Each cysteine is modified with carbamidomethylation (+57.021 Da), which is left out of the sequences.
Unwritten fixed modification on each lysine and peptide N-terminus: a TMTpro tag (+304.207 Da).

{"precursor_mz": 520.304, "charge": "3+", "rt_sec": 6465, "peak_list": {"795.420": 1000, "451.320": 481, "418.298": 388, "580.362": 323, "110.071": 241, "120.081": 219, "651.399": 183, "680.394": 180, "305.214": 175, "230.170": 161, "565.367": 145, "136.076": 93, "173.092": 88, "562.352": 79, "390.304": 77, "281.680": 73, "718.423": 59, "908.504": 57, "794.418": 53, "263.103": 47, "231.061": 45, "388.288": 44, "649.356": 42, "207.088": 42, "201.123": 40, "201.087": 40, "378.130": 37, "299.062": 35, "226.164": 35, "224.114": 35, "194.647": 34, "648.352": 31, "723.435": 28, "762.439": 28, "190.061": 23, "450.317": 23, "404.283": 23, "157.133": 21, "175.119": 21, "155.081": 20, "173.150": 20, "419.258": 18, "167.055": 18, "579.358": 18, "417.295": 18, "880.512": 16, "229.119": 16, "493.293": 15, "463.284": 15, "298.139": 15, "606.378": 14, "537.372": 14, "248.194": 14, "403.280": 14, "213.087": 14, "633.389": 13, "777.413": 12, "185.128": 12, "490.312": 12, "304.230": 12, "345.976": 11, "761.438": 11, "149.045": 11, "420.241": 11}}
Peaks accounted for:
* 451.320 = y1 +K
* 226.164 = y1^2
* 580.362 = y2 +E
* 651.399 = y3 +A
* 418.298 = b1 +L
* 565.367 = b2 +F
* 680.394 = b3 +D
* 795.420 = b4 +D
* 908.504 = b5 +L
* 562.352 = y2-H2O
* 281.680 = y2-H2O^2
* 633.389 = y3-H2O
* 777.413 = b4-H2O
* 390.304 = a1
* 537.372 = a2
* 880.512 = a5
* 157.133 = LA-CO internal
* 173.092 = AE-CO internal
* 185.128 = LA internal
* 201.087 = AE internal
* 201.123 = DL-CO internal
* 229.119 = DL internal
* 231.061 = DD internal
* 263.103 = FD internal
* 378.130 = FDD internal
* 120.081 = F immonium
* 305.214 = whole tag
Peptide: LFDDLAEK - 0.99
Mods: only the fixed ones | Molecular formula: C59[13C]14H117N11[15N]4O21 | Bond coverage: 7 of 7 | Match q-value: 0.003 | Species: Homo sapiens | Stretches of unproven order: none

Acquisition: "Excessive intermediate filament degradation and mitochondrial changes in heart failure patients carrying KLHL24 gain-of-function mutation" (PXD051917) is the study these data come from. The sample was obtained from Homo sapiens. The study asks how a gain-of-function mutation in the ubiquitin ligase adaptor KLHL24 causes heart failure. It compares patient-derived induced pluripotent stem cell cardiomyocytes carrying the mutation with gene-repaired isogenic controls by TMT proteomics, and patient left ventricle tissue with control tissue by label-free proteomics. Protein digestion was performed with trypsin. Precursors were fragmented using HCD; instrument: Orbitrap Exploris 480.